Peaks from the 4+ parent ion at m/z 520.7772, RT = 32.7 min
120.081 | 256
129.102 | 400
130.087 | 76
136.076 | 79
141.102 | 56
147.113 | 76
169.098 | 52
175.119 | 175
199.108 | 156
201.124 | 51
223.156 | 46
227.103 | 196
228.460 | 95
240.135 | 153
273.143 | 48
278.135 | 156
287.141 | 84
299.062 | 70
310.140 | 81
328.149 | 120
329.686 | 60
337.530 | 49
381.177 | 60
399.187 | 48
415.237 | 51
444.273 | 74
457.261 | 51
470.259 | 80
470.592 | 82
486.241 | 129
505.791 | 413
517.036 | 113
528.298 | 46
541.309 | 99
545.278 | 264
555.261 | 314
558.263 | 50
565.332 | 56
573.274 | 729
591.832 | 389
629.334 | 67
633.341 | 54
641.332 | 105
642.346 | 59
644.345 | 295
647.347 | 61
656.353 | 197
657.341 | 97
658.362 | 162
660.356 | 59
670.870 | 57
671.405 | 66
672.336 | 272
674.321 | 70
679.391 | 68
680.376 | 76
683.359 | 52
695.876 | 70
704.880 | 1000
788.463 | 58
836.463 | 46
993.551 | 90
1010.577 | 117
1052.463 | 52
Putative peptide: RNTNSVPETAPAAIPET(fo)KR, 85%
Modified residues: formylation on T17
Molecular formula: C87H146N28O31
Theoretical neutral mass: 2079.0709 Da
Explained intensity: 63%
Bond coverage: 10 of 18
Protein match: Double-stranded RNA-specific adenosine deaminase (ADAR, P55265)
Precursor neutral mass: 2079.080 Da
Fragment assignments: 175.119 y1, 658.362 y5, 329.686 y5(2+), 457.261 y8(2+), 1010.577 y9, 505.791 y9(2+), 337.530 y9(3+), 541.309 y10(2+), 591.832 y11(2+), 656.353 y12(2+), 704.880 y13(2+), 470.259 y13(3+), 486.241 b4, 573.274 b5, 287.141 b5(2+), 672.336 b6, 415.237 y3-NH3, 641.332 y5-NH3, 993.551 y9-NH3, 647.347 y12-H2O(2+), 695.876 y13-H2O(2+), 555.261 b5-H2O, 278.135 b5-H2O(2+), 141.102 AP-CO internal, 169.098 AP internal, 199.108 PE-CO internal, 227.103 PE internal, 240.135 APA internal, 470.592 y13(3+) iso1

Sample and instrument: Source organism: Homo sapiens. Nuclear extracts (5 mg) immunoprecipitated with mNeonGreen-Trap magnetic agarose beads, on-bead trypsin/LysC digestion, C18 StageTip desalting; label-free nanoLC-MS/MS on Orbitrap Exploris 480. Recorded for this sample: strain: HEK-293T; material: nuclear extract; extract: mNeonGreen-Trap immunoprecipitation. Proteolytic enzyme: trypsin. Instrument: Orbitrap Exploris 480; fragmentation: HCD.